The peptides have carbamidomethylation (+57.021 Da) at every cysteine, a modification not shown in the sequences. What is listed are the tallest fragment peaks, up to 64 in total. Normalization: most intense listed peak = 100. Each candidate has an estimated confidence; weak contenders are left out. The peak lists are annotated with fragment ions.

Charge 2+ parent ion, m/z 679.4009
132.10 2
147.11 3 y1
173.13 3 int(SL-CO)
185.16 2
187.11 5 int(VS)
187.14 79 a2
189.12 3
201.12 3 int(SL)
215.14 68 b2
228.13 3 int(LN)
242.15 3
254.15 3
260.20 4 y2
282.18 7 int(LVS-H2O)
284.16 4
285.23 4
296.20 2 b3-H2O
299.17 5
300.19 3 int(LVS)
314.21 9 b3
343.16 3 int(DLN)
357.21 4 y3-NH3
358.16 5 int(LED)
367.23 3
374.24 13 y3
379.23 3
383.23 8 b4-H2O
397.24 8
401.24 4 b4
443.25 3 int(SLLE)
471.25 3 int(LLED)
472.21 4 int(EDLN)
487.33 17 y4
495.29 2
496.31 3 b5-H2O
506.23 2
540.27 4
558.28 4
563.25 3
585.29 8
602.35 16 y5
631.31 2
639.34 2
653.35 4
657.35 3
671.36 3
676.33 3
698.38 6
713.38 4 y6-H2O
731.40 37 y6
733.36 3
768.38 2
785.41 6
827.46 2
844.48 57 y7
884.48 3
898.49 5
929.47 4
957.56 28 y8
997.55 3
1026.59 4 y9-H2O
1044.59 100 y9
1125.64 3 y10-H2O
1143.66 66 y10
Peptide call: TLVSLLEDLNIK - 0.99
PTMs: none | Monoisotopic mass: 1356.7864 Da | Intensity explained: 84% | Bond coverage: 10 of 11 | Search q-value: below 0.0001 | From protein: UDP-N-acetylglucosamine 1-carboxyvinyltransferase 2 (murA2, P65456) | Species: Staphylococcus aureus | Observed mass: 1356.787 Da

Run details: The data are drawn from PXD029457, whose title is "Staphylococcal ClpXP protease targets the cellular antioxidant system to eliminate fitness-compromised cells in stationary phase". The sample comes from Staphylococcus aureus. 100 µg protein reduced (DTT), alkylated (iodoacetamide), trypsin digested, C18 cleaned; 500 ng on 50 cm PepMap C18 nanoLC, 155 min gradient; Orbitrap Fusion Lumos DDA, HCD, MS1 120k, MS2 30k. Protein cleavage by trypsin. Data were collected on Orbitrap Fusion Lumos.